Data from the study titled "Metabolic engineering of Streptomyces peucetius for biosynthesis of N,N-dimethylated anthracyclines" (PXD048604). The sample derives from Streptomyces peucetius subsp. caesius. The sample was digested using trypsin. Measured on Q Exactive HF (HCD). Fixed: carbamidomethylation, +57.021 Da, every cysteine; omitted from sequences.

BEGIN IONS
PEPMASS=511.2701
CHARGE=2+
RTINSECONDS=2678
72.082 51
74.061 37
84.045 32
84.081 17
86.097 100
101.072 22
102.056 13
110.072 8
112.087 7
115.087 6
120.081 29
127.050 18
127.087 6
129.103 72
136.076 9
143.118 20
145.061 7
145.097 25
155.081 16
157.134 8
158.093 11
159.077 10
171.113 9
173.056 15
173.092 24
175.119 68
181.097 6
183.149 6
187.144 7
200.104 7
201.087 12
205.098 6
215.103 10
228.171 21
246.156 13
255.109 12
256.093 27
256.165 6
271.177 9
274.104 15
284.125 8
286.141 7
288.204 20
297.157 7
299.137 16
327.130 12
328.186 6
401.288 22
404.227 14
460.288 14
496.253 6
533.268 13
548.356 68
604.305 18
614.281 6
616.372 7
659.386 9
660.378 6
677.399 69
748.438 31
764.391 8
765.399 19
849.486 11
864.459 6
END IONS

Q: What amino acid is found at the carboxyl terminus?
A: Arginine [R].

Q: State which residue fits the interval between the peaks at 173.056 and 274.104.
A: The distance between the peaks is 101.048, which fits the residue mass of threonine (T), 101.048.

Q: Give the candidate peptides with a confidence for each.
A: GDTAEFLLR, 99%

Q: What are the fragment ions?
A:
* 175.119 = y1
* 288.204 = y2
* 401.288 = y3
* 548.356 = y4
* 677.399 = y5
* 748.438 = y6
* 849.486 = y7
* 173.056 = b2
* 274.104 = b3
* 158.093 = y1-NH3
* 271.177 = y2-NH3
* 659.386 = y5-H2O
* 660.378 = y5-NH3
* 256.093 = b3-H2O
* 327.130 = b4-H2O
* 145.061 = a2
* 145.097 = int TA-CO
* 155.081 = int TA-H2O
* 173.092 = int TA
* 201.087 = int AE
* 74.061 = immonium T
* 84.045 = immonium E-H2O
* 86.097 = immonium L/I
* 102.056 = immonium E
* 112.087 = immonium R-NH3
* 120.081 = immonium F

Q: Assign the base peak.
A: That peak, m/z 86.097, is immonium L/I: the immonium ion of leucine or isoleucine.

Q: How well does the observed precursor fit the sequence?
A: The mass error is +1.6 ppm, as the calculated m/z is 511.2693.